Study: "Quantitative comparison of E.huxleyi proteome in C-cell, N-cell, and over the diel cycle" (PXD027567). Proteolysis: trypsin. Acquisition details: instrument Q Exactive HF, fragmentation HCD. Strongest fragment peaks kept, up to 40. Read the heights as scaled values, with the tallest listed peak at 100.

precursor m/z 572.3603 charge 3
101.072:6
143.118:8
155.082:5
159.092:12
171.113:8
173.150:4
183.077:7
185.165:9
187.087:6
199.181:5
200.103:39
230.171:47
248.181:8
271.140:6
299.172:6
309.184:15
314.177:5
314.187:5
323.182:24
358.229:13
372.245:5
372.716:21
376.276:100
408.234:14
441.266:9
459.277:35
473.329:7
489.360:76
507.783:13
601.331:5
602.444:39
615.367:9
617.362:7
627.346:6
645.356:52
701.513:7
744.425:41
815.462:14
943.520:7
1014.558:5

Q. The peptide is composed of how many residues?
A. Residue count: 11.

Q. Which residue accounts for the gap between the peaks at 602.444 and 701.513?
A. The residue mass of valine (V) is 99.068, which matches the gap of 99.069.

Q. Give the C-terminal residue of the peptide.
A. K, lysine.

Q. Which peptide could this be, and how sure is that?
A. [TMT6plex]-QTWVAQAVILK[TMT6plex]
ID confidence: almost certain, 99%
Next best: none

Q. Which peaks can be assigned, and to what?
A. 376.276 y1; 489.360 y2; 602.444 y3; 701.513 y4; 358.229 b1; 459.277 b2; 645.356 b3; 744.425 b4; 815.462 b5; 943.520 b6; 1014.558 b7; 441.266 b2-H2O; 627.346 b3-H2O; 617.362 a3; 143.118 internal-VA-CO; 171.113 internal-VA; 200.103 internal-AQ; 271.140 internal-AQA; 299.172 internal-VAQ; 101.072 Q immonium; 159.092 W immonium; 230.171 whole tag

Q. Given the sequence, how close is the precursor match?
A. By calculation the m/z is 572.3589, which means an error of +2.5 ppm.

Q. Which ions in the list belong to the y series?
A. y1, y2, y3 and y4.

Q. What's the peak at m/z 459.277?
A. That's b2 at m/z 459.277, in other words the first 2 residues (QT), charge 1+.